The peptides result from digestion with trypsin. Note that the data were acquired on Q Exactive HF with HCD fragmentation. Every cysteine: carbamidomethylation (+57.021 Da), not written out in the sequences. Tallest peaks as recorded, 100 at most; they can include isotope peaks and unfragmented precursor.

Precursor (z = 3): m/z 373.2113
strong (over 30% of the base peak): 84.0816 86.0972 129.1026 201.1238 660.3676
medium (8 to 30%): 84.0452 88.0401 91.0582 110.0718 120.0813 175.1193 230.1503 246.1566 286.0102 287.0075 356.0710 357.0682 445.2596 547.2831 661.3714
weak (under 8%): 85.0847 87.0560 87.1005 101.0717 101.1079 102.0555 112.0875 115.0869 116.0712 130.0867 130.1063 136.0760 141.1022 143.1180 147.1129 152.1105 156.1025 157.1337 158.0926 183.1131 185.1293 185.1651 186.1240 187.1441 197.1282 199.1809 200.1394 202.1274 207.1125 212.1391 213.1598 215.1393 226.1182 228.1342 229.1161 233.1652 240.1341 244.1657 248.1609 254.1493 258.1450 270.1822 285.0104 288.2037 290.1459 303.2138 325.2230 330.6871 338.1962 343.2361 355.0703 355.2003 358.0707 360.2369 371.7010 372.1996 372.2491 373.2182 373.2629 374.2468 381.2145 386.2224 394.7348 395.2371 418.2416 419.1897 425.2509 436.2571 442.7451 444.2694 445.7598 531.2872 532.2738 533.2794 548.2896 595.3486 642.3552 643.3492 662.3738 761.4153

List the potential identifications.
DITKLEDRK
Match probability: 0.99
Competing matches: none found

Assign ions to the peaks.
84.0452 imm(E-18), 84.0816 imm(K-17), 85.0847 imm(K-17) 13C, 86.0972 imm(L/I), 87.1005 imm(L/I) 13C, 88.0401 a1, 101.1079 imm(K), 102.0555 imm(E), 112.0875 imm(R-17), 129.1026 y1-18, 130.0867 y1-17, 130.1063 y1-18 13C, 147.1129 y1, 152.1105 y2^2, 187.1441 int IT-28, 197.1282 int IT-18, 201.1238 a2, 202.1274 a2 13C, 212.1391 int TK-18, 215.1393 int IT, 229.1161 b2, 230.1503 int TK, 303.2138 y2, 325.2230 int ITK-18, 330.6871 y5^2, 343.2361 int ITK, 386.2224 y6-17^2, 394.7348 y6^2, 395.2371 y6^2 13C, 418.2416 y3, 436.2571 y7-18^2, 445.2596 y7^2, 445.7598 y7^2 13C, 547.2831 y4, 548.2896 y4 13C, 642.3552 y5-18, 660.3676 y5, 661.3714 y5 13C, 662.3738 y5 13C2

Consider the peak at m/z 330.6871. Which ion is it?
The m/z 330.6871 peak is y5^2, meaning the last 5 residues (LEDRK), charge 2+.

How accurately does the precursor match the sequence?
We calculate m/z 373.2119, so the error is -1.6 ppm.

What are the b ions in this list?
b2.